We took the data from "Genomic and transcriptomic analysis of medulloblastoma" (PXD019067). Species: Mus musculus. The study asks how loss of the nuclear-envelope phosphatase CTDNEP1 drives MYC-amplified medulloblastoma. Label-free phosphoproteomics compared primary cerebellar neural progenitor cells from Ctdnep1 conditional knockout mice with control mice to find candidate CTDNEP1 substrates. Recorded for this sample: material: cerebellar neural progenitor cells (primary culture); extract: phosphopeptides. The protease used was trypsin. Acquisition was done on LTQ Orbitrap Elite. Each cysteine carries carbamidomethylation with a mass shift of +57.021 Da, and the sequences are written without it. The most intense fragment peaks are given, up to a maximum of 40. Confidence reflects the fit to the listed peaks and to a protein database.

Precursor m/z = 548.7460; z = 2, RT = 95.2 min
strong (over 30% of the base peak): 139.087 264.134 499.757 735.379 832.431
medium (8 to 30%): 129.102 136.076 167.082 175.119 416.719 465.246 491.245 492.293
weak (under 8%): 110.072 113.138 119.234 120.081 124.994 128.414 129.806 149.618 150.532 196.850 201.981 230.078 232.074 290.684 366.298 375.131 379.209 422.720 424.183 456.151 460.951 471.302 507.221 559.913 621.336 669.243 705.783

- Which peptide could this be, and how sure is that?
  S[+79.9663]PPNELGFR (confidence 99%)

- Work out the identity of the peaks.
    120.081 imm. F
  167.082 b(2)-98
  175.119 y(1)
  264.134 b(3)-98
  379.209 y(3)
  416.719 y(7)(2+)
  465.246 y(8)(2+)
  492.293 y(4)
  499.757 precursor-98(2+)
  507.221 b(5)-98
  621.336 y(5)
  735.379 y(6)
  832.431 y(7)